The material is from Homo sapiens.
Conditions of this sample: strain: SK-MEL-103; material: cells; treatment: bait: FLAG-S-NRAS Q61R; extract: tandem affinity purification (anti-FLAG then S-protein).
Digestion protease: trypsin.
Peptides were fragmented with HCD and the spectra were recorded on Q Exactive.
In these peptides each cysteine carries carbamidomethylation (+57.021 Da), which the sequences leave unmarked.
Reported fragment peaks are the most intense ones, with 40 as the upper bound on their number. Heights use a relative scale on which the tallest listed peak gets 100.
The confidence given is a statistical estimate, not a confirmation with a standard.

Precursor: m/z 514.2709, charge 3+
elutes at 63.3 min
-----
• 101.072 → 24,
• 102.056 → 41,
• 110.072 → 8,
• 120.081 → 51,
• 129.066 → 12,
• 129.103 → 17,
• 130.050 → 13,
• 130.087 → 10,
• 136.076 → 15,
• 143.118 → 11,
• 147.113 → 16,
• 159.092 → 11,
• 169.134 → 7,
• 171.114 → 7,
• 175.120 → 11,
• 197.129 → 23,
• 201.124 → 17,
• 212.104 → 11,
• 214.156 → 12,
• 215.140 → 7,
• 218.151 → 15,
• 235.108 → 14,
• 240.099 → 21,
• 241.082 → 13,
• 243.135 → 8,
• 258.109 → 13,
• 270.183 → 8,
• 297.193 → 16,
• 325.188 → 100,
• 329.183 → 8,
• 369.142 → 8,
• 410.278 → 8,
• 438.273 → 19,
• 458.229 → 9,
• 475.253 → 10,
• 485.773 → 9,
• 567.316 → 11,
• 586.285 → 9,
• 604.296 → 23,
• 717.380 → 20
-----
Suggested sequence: (+26)-IGQLEEQLEQEAK 90%
Cleavages seen: 9 of 12
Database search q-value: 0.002
Organism: Homo sapiens
Observed mass: 1539.791 Da
Residues the ladder does not order: I1-G2, E6-Q7, Q10-E11
Peaks accounted for:
-----
• 101.072 → 24 = immonium Q,
• 102.056 → 41 = immonium E,
• 110.072 → 8 = unassigned,
• 120.081 → 51 = unassigned,
• 129.066 → 12 = unassigned,
• 129.103 → 17 = y1-H2O,
• 130.050 → 13 = unassigned,
• 130.087 → 10 = y1-NH3,
• 136.076 → 15 = unassigned,
• 143.118 → 11 = unassigned,
• 147.113 → 16 = y1,
• 159.092 → 11 = unassigned,
• 169.134 → 7 = a2,
• 171.114 → 7 = unassigned,
• 175.120 → 11 = unassigned,
• 197.129 → 23 = b2,
• 201.124 → 17 = y2-NH3,
• 212.104 → 11 = unassigned,
• 214.156 → 12 = unassigned,
• 215.140 → 7 = LE-CO internal,
• 218.151 → 15 = y2,
• 235.108 → 14 = unassigned,
• 240.099 → 21 = EQ-H2O internal,
• 241.082 → 13 = unassigned,
• 243.135 → 8 = LE internal,
• 258.109 → 13 = EQ internal,
• 270.183 → 8 = unassigned,
• 297.193 → 16 = a3,
• 325.188 → 100 = b3,
• 329.183 → 8 = y3-H2O,
• 369.142 → 8 = unassigned,
• 410.278 → 8 = a4,
• 438.273 → 19 = b4,
• 458.229 → 9 = y4-NH3,
• 475.253 → 10 = y4,
• 485.773 → 9 = unassigned,
• 567.316 → 11 = b5,
• 586.285 → 9 = y5-H2O,
• 604.296 → 23 = y5,
• 717.380 → 20 = y6
-----